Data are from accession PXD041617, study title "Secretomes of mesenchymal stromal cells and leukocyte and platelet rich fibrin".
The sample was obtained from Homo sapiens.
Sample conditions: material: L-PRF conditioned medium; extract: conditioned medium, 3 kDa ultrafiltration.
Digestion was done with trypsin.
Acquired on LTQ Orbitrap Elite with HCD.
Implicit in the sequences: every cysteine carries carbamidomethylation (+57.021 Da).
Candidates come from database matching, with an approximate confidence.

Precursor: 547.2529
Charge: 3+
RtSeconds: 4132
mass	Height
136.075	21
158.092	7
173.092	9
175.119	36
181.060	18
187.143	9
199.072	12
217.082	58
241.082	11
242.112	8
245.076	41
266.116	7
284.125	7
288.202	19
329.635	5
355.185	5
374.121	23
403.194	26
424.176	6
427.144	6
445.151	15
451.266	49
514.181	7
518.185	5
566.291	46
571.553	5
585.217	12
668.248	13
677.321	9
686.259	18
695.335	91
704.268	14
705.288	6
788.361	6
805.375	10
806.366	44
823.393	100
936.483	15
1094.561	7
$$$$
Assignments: y1 +R = 175.119, y2 +L = 288.202, y3 +Y = 451.266, y4 +D = 566.291, y5 +E = 695.335, y6 +Q = 823.393, y7 +I = 936.483, y9 +GT = 1094.561, b2 +DE = 245.076, b3 +E = 374.121, b4 +A = 445.151, b7 +TGT = 704.268, y1-NH3 = 158.092, y5-H2O = 677.321, y6-H2O = 805.375, y6-NH3 = 806.366, y6-H2O++ = 403.194, b4-H2O = 427.144, b6-H2O = 585.217, b7-H2O = 686.259, a2 = 217.082, int. AT = 173.092, Y immonium = 136.075
Proposed peptide: DEEATGTIQEDYLR (high)
Mods: none
Calculated monoisotopic mass: 1638.7373 Da
Precursor mass error: -0.3 ppm
Bonds covered: 11 of 13
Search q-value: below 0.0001